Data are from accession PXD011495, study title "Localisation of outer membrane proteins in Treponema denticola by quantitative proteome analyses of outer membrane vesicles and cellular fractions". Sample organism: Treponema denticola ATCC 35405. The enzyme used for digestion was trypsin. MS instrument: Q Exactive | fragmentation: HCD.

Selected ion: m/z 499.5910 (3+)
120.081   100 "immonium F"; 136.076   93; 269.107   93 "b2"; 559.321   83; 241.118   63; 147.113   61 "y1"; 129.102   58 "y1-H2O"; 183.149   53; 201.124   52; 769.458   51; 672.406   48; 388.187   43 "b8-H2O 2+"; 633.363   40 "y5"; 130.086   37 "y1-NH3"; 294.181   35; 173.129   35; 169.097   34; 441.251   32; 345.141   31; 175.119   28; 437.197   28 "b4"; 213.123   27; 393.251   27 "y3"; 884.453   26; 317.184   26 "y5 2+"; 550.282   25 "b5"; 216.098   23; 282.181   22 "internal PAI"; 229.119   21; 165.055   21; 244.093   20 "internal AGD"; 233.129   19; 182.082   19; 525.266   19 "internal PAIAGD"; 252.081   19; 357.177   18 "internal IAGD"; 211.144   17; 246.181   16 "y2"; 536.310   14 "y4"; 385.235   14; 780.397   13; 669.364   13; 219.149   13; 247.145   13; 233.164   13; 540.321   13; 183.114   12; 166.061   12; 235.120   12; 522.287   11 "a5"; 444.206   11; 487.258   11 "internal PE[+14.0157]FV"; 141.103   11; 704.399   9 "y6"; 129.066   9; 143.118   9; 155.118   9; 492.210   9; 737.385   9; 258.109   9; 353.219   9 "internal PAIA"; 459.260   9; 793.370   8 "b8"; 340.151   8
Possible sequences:
- MHPAIAGDAPE[+14.0157]FVK - 90%
Modified residues: methylation on E11
Theoretical neutral mass: 1495.7493 Da
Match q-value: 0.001